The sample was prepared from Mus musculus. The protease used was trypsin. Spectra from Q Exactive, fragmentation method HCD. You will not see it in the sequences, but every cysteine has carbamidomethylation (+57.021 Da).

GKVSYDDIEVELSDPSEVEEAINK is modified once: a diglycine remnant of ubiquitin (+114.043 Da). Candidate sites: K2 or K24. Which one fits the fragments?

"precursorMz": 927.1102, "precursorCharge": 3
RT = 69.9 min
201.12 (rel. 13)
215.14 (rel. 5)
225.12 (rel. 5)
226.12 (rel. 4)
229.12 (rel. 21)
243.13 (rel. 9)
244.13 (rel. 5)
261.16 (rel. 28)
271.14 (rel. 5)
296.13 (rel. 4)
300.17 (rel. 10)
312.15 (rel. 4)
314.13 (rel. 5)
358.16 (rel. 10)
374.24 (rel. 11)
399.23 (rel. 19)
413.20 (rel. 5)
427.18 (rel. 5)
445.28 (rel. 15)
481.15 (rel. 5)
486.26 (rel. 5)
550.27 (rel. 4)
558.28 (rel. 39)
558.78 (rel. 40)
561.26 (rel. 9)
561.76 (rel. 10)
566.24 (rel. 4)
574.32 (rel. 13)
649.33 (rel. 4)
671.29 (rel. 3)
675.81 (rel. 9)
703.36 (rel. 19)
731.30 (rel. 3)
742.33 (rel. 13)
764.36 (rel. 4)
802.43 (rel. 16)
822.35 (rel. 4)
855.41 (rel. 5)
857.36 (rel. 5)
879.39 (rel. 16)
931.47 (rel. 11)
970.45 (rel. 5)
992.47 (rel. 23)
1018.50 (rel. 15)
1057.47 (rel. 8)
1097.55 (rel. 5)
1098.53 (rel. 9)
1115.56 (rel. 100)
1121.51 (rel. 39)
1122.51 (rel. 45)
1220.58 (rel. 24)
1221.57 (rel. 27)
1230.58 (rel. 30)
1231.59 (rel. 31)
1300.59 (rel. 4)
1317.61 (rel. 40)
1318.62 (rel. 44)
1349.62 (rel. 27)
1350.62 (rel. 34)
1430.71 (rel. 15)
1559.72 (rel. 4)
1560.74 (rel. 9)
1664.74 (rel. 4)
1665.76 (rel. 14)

The signal assigned to y10 at 1115.56, b9 at 1121.51 and y12 at 1317.61 is compatible with K2 and not with K24. Localized to K2: GK(gg)VSYDDIEVELSDPSEVEEAINK.

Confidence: 0.99
Peak assignments: 1115.56 (y10); 1122.51 (b9 isotope); 1318.62 (y12 isotope); 558.78 (y10 2+ isotope); 1317.61 (y12); 1121.51 (b9); 558.28 (y10 2+); 1350.62 (b11 isotope); 1231.59 (y22-H2O 2+); 1230.58 (y11); 261.16 (y2); 1349.62 (b11); 1220.58 (b10); 992.47 (b8); 229.12 (int(DI)); 399.23 (b3); 703.36 (y6); 802.43 (y7); 879.39 (b7); 445.28 (y4); 1430.71 (y13); 1018.50 (y9); 574.32 (y5); 201.12 (int(LS)); 374.24 (y3); 931.47 (y8); 300.17 (b2); 358.16 (int(DIE)); 243.13 (int(IE)); 561.26 (b9 2+); 1098.53 (y10-NH3); 1057.47 (y19-NH3 2+); 215.14 (int(IE-CO)); 486.26 (b4); 1097.55 (y10-H2O); 244.13 (y2-NH3); 413.20 (int(LSDP)); 314.13 (int(PSE)); 225.12 (int(IE-H2O)); 481.15 (int(SYDD)); 764.36 (b6); 1559.72 (y14); 649.33 (b5); 1664.74 (b14); 1300.59 (y12-NH3); 296.13 (int(PSE-H2O)); 671.29 (int(PSEVEE))